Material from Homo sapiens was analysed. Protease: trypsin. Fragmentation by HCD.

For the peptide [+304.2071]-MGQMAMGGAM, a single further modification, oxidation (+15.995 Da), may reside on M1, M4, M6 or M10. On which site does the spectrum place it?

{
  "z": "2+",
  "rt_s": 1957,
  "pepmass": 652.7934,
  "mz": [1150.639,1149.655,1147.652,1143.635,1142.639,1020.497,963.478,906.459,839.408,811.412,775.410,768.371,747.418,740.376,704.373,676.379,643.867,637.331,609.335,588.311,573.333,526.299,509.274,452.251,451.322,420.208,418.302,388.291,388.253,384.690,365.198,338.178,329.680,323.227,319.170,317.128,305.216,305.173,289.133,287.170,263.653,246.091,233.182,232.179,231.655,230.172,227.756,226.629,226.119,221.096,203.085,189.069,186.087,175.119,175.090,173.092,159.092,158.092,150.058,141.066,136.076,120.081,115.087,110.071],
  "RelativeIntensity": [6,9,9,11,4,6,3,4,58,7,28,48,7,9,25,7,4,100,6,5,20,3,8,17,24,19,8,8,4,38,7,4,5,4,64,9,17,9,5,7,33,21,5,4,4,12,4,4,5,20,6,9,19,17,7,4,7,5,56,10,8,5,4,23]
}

The ion evidence from b(1) at 452.251, b(2) at 509.274 and b(3) at 637.331 matches a modified M1 and not a modification on M4. Putting the modification on M1 matches b(3) at 637.331, b(4) at 768.371 and b(5) at 839.408; putting it on M6 does not. The modification must be on M1, not on M10, to fit y(1) at 150.058, b(3) at 637.331 and b(5) at 839.408. The modified residue is M1: [+304.2071]-M[+15.9949]GQMAMGGAM.

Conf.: 0.99
Fragment annotation: y(1) (150.058) | internal GGA (186.087) | y(2)-H2O (203.085) | y(2) (221.096) | internal MGG (246.091) | tag ion (305.216) | y(4)-H2O (317.128) | b(1) (452.251) | b(2) (509.274) | b(3)-CH4SO (573.333) | a(3) (609.335) | b(3) (637.331) | b(4)-CH4SO (704.373) | a(4) (740.376) | b(4) (768.371) | b(5)-CH4SO (775.410) | a(5) (811.412) | b(5) (839.408) | b(7)-CH4SO (963.478) | b(8)-CH4SO (1020.497)